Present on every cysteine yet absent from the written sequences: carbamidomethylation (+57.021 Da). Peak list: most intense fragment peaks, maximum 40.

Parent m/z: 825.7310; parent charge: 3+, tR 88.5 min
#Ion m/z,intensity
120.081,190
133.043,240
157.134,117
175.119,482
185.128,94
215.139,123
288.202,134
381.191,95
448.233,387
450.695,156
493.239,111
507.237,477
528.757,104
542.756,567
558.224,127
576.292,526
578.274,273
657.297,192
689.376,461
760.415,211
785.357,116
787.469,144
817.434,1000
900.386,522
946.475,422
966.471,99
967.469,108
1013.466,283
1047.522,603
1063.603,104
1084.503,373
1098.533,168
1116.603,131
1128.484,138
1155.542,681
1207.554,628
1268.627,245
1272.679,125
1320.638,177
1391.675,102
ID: DTHGFVGADLAALCTEGALQCIR - 0.99
Calculated monoisotopic mass: 2474.1682 Da | Precursor error: +1.2 ppm | Intensity explained: 87% | From protein: Uncharacterized protein (AXG93_1200s1510, A0A176WJS4) | Taxon: Marchantia polymorpha | Order not fixed by the main ion series: D1-F5, G7-A8
Fragment matches: [(120.081, "immonium F"), (133.043, "immonium C(cam)"), (157.134, "internal LA-CO"), (175.119, "y1"), (185.128, "internal LA"), (288.202, "y2"), (448.233, "y3"), (450.695, "b9²⁺"), (507.237, "b10²⁺"), (542.756, "b11²⁺"), (558.224, "b5"), (576.292, "y4"), (578.274, "b12²⁺"), (657.297, "b6"), (689.376, "y5"), (760.415, "y6"), (785.357, "b8"), (817.434, "y7"), (900.386, "b9"), (946.475, "y8"), (1013.466, "b10"), (1047.522, "y9"), (1084.503, "b11"), (1155.542, "b12"), (1207.554, "y10"), (1268.627, "b13"), (1320.638, "y11"), (1391.675, "y12")]

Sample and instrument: Sampled organism(s): Marchantia polymorpha. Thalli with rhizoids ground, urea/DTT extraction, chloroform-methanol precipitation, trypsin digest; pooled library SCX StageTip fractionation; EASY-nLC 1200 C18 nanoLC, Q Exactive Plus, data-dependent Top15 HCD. The protease used was trypsin. Instrument: Q Exactive Plus (fragmentation by HCD).